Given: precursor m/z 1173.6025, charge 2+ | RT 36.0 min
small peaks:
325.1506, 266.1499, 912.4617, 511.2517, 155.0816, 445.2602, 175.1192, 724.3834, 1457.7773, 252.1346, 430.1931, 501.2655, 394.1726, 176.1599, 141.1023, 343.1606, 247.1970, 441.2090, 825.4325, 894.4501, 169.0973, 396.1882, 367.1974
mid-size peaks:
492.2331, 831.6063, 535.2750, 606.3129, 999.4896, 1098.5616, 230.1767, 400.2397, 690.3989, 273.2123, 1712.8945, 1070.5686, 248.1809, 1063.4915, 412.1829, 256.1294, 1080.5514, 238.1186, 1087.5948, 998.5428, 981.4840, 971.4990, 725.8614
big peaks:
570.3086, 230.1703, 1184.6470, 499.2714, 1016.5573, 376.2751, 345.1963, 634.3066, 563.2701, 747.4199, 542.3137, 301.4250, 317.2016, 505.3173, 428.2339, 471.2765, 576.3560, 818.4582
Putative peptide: [TMT6plex]-DM[Oxidation]AAPGTSSVPAPTAGNAEK[TMT6plex] (firm)
Modified residues: a TMT 6/10/11-plex tag on the N-terminus, oxidation on M2 and a TMT 6/10/11-plex tag on K20
Precursor error: -1.5 ppm
Share of listed intensity explained: 80%
Cleavages seen: 15 of 19
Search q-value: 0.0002
From protein: Probable ATP-dependent RNA helicase DDX46 (Ddx46, Q569Z5)
Taxon: Mus musculus
Fragment assignments: 570.31 b4-CH4SO, 230.17 intact tag, 1184.65 y10, 499.27 b3-CH4SO, 1016.56 y8, 376.28 y1, 345.20 b1, 634.31 b4, 563.27 b3, 747.42 y5, 317.20 a1, 505.32 y2, 428.23 b2-CH4SO, 576.36 y3, 818.46 y6, 492.23 b2, 535.28 a3, 606.31 a4, 999.49 b9-CH4SO, 1098.56 b10-CH4SO, 690.40 y4, 1712.89 y16, 1070.57 y9-NH3, 1063.49 b9, 256.13 internal PGT, 238.12 internal PGT-H2O, 1087.59 y9, 998.54 y8-H2O, 266.15 internal PAP, 912.46 b8-CH4SO, 155.08 internal PG, 724.38 b6-CH4SO, 1457.78 y13, 430.19 internal PGTSS, 141.10 internal AP-CO, 343.16 internal PGTS, 441.21 internal PTAGN, 825.43 b7-CH4SO, 169.10 internal AP, 367.20 internal PAPT

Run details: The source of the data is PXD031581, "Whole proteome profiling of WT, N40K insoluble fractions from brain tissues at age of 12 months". Sample: Mus musculus. Hippocampus extracted with RIPA; insoluble pellet in 8 M urea/2% SDS, in-gel digestion, TMT labeling, basic pH RP-HPLC into 80 fractions, 2.5 h C18 nanoLC gradient, Q Exactive HF data-dependent MS/MS. Conditions of this sample: run type: fraction series; material: hippocampus; time: 12 months of age; extract: RIPA-insoluble fraction (8 M urea, 2% SDS); tmt mix: wild type and N40K transgenic; fraction: 33. Enzyme: trypsin. Data were collected with HCD fragmentation on Q Exactive HF.